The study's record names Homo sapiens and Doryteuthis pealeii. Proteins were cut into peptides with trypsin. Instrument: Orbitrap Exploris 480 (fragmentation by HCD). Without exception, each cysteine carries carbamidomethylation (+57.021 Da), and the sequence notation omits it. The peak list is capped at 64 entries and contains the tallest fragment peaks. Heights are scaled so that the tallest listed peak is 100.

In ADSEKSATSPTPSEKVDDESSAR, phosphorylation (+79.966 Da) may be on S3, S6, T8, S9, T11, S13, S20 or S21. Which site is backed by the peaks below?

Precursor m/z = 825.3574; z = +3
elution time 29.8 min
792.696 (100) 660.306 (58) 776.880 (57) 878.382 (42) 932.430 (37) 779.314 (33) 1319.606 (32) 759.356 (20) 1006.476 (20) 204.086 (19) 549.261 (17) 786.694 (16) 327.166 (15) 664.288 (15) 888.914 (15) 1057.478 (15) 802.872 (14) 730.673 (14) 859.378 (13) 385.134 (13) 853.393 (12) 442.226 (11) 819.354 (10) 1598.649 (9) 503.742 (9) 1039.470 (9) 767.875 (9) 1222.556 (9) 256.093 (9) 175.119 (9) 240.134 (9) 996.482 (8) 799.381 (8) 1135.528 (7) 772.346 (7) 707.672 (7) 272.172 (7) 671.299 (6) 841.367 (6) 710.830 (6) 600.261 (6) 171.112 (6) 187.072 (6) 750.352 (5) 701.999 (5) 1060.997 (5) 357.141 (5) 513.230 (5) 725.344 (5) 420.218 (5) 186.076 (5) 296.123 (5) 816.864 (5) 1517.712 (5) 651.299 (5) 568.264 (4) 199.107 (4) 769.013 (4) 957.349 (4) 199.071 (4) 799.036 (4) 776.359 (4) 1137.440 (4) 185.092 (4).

Placement on S3 fits y18++ at 932.430, y19++ at 996.482 and y20++ at 1060.997; placement on S6 does not. Ion evidence (y16++ at 853.393, y17++ at 888.914 and y18++ at 932.430) fits S3, not T8. Looking at y15++ at 802.872, y17++ at 888.914 and y18++ at 932.430, the match is with S3, not with S9. The modification is on S3: ADS(+79.97)EKSATSPTPSEKVDDESSAR.

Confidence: 0.99
Fragment ions:
171.112,int PT-CO
175.119,y1
185.092,int SP
187.072,b2
199.107,int PT
256.093,b3-H3PO4
420.218,y4
442.226,int PSEK
503.742,y9++
513.230,b5-H3PO4
549.261,y5
568.264,y10++
600.261,b6-H3PO4
651.299,y12-H2O++
660.306,y12++
664.288,y6
671.299,b7-H3PO4
707.672,y20+++
710.830,y13++
750.352,y14-H2O++
759.356,y14++
772.346,b8-H3PO4
779.314,y7
792.696,precursor-H3PO4+++
799.381,b16-H3PO4++
802.872,y15++
819.354,precursor-H2O+++
853.393,y16++
859.378,b9-H3PO4
878.382,y8
888.914,y17++
932.430,y18++
957.349,b9
996.482,y19++
1006.476,y9
1057.478,b11-H3PO4
1060.997,y20++
1135.528,y10
1137.440,b11-H2O
1222.556,y11
1319.606,y12
1517.712,y14